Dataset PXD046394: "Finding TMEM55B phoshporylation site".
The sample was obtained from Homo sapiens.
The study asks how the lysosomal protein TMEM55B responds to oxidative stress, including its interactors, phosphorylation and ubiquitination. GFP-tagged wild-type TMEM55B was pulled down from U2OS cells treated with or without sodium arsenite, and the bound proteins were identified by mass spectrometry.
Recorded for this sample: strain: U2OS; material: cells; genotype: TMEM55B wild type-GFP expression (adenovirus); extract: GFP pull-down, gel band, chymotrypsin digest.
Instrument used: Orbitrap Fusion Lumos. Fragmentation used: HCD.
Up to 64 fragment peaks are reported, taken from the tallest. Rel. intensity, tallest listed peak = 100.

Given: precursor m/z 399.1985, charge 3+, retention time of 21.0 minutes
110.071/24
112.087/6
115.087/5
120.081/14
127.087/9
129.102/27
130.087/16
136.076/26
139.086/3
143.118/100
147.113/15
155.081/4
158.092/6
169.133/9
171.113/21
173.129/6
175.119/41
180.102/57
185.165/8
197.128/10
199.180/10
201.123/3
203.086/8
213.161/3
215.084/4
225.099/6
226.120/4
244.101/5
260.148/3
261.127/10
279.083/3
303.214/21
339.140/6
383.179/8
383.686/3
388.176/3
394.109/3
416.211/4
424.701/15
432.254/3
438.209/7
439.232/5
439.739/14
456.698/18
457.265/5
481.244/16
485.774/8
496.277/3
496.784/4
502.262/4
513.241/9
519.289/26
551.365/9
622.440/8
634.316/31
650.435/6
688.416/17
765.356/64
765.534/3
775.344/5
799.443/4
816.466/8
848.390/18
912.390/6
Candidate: AVLM(+15.99)MDSEKR, probability 99%
Elemental formula: C48H86N14O17S2
Cleavages seen: 8 of 9
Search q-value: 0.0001
Species: Homo sapiens
Residues whose order the peaks leave open: A1-V2
Ions assigned:
110.071/24 "none"
112.087/6 "Imm-R-NH3"
115.087/5 "none"
120.081/14 "none"
127.087/9 "none"
129.102/27 "none"
130.087/16 "none"
136.076/26 "none"
139.086/3 "none"
143.118/100 "a2"
147.113/15 "none"
155.081/4 "none"
158.092/6 "y1-NH3"
169.133/9 "none"
171.113/21 "b2"
173.129/6 "none"
175.119/41 "y1"
180.102/57 "none"
185.165/8 "int. VL-CO"
197.128/10 "none"
199.180/10 "none"
201.123/3 "none"
203.086/8 "none"
213.161/3 "int. VL"
215.084/4 "none"
225.099/6 "none"
226.120/4 "none"
244.101/5 "none"
260.148/3 "y4^2+"
261.127/10 "int. LM(+15.99)"
279.083/3 "int. M(+15.99)M"
303.214/21 "y2"
339.140/6 "none"
383.179/8 "y6^2+"
383.686/3 "none"
388.176/3 "none"
394.109/3 "int. M(+15.99)MD"
416.211/4 "none"
424.701/15 "y7-CH4SO^2+"
432.254/3 "y3"
438.209/7 "none"
439.232/5 "none"
439.739/14 "none"
456.698/18 "y7^2+"
457.265/5 "none"
481.244/16 "y8-CH4SO^2+"
485.774/8 "none"
496.277/3 "none"
496.784/4 "none"
502.262/4 "y4-NH3"
513.241/9 "y8^2+"
519.289/26 "y4"
551.365/9 "none"
622.440/8 "none"
634.316/31 "y5"
650.435/6 "none"
688.416/17 "none"
765.356/64 "y6"
765.534/3 "none"
775.344/5 "none"
799.443/4 "none"
816.466/8 "none"
848.390/18 "y7-CH4SO"
912.390/6 "y7"